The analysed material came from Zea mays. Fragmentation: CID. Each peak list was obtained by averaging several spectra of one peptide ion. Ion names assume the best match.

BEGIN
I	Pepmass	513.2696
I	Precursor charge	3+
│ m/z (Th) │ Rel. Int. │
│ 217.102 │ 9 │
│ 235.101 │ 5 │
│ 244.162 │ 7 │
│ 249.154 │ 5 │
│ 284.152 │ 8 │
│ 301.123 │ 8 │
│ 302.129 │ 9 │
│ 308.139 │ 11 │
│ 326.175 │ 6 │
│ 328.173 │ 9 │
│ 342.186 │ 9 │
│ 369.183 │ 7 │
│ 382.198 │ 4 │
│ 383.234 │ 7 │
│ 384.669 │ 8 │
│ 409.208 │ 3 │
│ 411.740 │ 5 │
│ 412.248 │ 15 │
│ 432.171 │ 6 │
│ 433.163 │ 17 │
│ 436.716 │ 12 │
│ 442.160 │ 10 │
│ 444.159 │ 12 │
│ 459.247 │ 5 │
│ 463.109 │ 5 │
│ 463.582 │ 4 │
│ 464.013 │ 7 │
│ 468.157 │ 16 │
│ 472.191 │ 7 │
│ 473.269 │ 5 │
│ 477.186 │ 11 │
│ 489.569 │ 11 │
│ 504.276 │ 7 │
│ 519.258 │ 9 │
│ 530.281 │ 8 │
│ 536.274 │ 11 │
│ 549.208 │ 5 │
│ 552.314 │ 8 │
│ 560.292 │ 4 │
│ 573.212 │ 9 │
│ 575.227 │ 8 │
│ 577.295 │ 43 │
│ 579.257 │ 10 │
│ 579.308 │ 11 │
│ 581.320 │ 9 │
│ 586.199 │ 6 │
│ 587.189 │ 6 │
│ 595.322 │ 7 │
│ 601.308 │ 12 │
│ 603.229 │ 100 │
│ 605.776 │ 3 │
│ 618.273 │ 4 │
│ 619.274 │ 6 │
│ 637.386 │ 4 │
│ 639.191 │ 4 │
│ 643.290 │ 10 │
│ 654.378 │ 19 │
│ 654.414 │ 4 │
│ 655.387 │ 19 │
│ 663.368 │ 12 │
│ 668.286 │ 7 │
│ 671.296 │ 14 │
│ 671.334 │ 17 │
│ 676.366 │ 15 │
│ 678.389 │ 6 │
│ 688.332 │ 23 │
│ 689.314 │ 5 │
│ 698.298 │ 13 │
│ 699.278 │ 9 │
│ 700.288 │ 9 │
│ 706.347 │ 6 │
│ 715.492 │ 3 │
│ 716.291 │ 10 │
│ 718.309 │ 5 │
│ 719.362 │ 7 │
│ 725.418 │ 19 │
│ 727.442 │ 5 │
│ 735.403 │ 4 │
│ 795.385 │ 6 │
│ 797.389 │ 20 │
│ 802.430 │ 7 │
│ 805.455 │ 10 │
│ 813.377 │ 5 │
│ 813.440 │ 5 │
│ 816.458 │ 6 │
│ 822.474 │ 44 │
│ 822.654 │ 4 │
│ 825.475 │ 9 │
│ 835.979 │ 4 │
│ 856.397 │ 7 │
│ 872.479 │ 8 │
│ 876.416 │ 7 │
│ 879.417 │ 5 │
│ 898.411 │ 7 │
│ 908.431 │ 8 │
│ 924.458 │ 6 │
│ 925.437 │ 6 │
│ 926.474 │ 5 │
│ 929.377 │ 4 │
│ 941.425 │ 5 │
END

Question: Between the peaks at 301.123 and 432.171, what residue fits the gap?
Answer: The observed gap, 131.048, agrees with the residue mass of methionine (M), 131.040.

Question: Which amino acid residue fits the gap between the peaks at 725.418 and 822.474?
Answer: The gap amounts to 97.056; the matching residue is proline (P) at residue mass 97.053.

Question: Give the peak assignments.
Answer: 301.123 b2 | 302.129 b5^2 | 382.198 internal NGLP | 383.234 y3 | 409.208 internal GTIH | 411.740 y8^2 | 432.171 b3 | 575.227 a5 | 577.295 internal PAGTIH | 586.199 b5-17 | 603.229 b5 | 637.386 y6-17 | 654.378 y6 | 698.298 b6-18 | 699.278 b6-17 | 716.291 b6 | 725.418 y7 | 795.385 b7-18 | 805.455 y8-17 | 813.377 b7 | 822.474 y8 | 941.425 b9

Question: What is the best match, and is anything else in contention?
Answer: YHMNGLPAGTIHVK, probability 0.99

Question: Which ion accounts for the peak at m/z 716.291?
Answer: m/z 716.291 corresponds to b6, i.e. the first 6 residues (YHMNGL), charge 1+.

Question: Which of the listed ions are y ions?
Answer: y3, y6, y7 and y8.